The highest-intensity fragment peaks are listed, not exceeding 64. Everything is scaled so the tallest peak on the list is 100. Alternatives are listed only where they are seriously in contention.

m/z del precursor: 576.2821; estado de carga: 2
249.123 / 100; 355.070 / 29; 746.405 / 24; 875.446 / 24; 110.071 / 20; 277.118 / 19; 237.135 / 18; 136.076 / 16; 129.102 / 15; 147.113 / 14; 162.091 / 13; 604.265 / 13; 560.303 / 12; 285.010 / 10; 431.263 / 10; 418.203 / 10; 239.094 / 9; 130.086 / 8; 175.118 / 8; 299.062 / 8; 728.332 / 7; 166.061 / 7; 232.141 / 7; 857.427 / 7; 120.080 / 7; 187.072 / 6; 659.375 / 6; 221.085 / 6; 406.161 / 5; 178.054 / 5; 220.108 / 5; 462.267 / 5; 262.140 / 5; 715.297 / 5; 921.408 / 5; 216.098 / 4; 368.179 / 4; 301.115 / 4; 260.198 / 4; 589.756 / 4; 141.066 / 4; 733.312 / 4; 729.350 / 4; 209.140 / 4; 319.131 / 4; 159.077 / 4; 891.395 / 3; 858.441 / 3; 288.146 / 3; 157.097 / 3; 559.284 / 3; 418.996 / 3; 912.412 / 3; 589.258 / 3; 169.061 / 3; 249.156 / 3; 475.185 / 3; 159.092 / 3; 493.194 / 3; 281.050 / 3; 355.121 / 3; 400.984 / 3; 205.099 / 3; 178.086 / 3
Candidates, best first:
1. (+26)-SYESVEGNIK (favoured)
Neutral mass: 1150.550 Da
Peak assignments: 249.123 a2+, 746.405 y7+, 875.446 y8+, 277.118 b2+, 136.076 Imm-Y, 129.102 y1-H2O+, 147.113 y1+, 560.303 y5+, 431.263 y4+, 130.086 y1-NH3+, 857.427 y8-H2O+, 187.072 int(EG), 659.375 y6+, 406.161 b3+, 301.115 int(EGN), 260.198 y2+, 159.077 int(EG-CO), 169.061 int(EG-H2O), 475.185 b4-H2O+, 493.194 b4+

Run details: Digested with trypsin. Peptides were fragmented with HCD.